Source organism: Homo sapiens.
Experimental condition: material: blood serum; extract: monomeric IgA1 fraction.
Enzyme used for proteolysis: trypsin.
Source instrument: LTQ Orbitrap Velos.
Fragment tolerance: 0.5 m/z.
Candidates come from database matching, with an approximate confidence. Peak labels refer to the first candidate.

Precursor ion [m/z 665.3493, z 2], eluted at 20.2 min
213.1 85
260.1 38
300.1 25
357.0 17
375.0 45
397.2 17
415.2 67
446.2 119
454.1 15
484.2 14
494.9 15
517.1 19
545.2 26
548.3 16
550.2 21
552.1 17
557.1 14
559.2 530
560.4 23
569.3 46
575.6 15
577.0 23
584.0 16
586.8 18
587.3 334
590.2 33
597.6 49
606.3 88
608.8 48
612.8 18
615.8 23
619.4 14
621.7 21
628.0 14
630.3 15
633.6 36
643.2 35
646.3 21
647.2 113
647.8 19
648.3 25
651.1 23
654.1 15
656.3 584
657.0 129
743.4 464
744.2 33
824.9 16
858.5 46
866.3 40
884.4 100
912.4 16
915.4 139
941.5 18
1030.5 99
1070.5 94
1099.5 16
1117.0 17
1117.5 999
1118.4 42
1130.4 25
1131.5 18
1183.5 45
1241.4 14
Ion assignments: y2 = 260.1, y4 = 446.2, y5 = 545.2, y6 = 646.3, y7 = 743.4, y8 = 858.5, y9 = 915.4, y10 = 1030.5, y11 = 1117.5, y11^2 = 559.2, y12^2 = 608.8, b2 = 213.1, b3 = 300.1, b4 = 415.2, b6 = 587.3, b9 = 884.4, b10 = 941.5, b11 = 1070.5, b12 = 1183.5, y11-18^2 = 550.2, b6-18 = 569.3, b9-18 = 866.3, p-18^2 = 656.3, y7 isotope = 744.2, y11 isotope = 1118.4
Call: LVSDGDPTVGELK [confident, 99%]
Modifications: none | Elemental formula: C57H96N14O22 | Error: +1.3 ppm | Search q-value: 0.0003 | Protein match: Inter-alpha-trypsin inhibitor heavy chain H2 (ITIH2, P19823) | Location: 418-430 | Neutral mass: 1328.684 Da | Peptide ends: one end was not made by the enzyme